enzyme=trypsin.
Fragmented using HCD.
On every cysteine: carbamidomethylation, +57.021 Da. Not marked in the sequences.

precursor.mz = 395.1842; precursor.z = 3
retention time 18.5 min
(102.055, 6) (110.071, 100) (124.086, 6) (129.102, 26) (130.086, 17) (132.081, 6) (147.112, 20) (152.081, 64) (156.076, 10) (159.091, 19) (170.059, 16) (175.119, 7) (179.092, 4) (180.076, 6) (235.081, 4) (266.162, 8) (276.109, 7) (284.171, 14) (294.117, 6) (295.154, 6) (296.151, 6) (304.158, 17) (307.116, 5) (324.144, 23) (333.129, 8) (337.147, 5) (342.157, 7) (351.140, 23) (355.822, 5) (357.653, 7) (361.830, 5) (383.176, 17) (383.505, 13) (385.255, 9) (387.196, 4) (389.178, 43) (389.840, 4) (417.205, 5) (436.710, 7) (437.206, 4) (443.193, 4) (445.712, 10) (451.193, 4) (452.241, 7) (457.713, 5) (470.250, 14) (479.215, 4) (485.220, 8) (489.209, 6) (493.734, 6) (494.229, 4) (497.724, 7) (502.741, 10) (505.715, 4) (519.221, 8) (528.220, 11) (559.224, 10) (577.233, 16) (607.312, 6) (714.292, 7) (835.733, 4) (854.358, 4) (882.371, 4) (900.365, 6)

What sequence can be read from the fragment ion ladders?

Since the precursor at m/z 395.1842 has charge 3+, its neutral mass is 1182.531 Da.

y series (read from the C-terminus; start 19.018, water plus a proton):
y1 147.112: +128.094 = K
y2 284.171: +137.059 = H
y3 470.250: +186.079 = W
y4 607.312: +137.062 = H
Gap between the last y ion and the whole peptide (MH+): 576.23 = a gap that this step does not resolve

In the b series, reading runs from the N-terminus and begins at a proton (1.007):
b1 180.076: +179.069 = H with the terminal +42.01
b2 294.117: +114.041 = N
b3 351.140: +57.023 = G
b5 577.233: +226.093 = a gap that could be E + P
b6 714.292: +137.059 = H
b7 900.365: +186.073 = W
Taking water and the last b ion from MH+ leaves 265.16 = a gap that could be H + K

Combined: [Acetyl]-HNG[gap 226.093]HWHK. These steps give only the mass of each gap.

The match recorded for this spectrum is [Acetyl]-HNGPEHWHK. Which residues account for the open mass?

The gap of 226.093 is PE, calculated 226.095.
The whole peptide comes to 1182.532 Da, against 1182.531 measured.

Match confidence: firm
Ions assigned: 102.06 (Imm-E); 110.07 (Imm-H); 129.10 (y1-H2O); 130.09 (y1-NH3); 147.11 (y1); 152.08 (a1); 159.09 (Imm-W); 180.08 (b1); 266.16 (y2-H2O); 276.11 (b2-H2O); 284.17 (y2); 294.12 (b2); 296.15 (int HW-CO); 304.16 (y4++); 324.14 (int HW); 333.13 (b3-H2O); 351.14 (b3); 357.65 (b6++); 389.18 (precursor-H2O+++); 417.21 (y6++); 436.71 (y7-H2O++); 437.21 (y7-NH3++); 445.71 (y7++); 452.24 (y3-H2O); 470.25 (y3); 493.73 (y8-H2O++); 494.23 (y8-NH3++); 502.74 (y8++); 519.22 (b8++); 559.22 (b5-H2O); 577.23 (b5); 607.31 (y4); 714.29 (b6); 882.37 (b7-H2O); 900.37 (b7)